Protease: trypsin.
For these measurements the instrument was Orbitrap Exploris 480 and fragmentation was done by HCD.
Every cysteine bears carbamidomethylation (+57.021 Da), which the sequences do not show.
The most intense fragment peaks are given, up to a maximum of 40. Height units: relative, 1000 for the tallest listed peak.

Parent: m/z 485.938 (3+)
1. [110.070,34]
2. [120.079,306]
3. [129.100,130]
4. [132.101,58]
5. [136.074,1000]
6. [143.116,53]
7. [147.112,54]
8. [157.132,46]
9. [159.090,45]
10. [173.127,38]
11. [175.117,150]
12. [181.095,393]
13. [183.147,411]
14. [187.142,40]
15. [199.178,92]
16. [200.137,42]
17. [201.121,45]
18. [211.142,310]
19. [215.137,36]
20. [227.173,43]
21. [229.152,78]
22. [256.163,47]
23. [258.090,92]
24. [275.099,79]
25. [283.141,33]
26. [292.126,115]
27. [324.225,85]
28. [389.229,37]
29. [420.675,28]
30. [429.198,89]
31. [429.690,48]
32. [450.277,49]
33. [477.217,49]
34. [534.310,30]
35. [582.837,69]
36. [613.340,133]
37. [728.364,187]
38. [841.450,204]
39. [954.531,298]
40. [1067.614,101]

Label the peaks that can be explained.
y_1: 175.117
y_3: 450.277
y_4: 613.340
y_5: 728.364
y_6: 841.450
y_7: 954.531
y_8: 1067.614
y_8^2+: 534.310
y_9^2+: 582.837
b_2: 292.126
b_2-NH3: 275.099
internal PL-CO: 183.147
internal LL-CO: 199.178
internal PL: 211.142
internal LL: 227.173
internal PLL: 324.225
imm. F: 120.079
imm. Y: 136.074

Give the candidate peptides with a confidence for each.
YQPLLLDYFKR
Reliability: high, 99%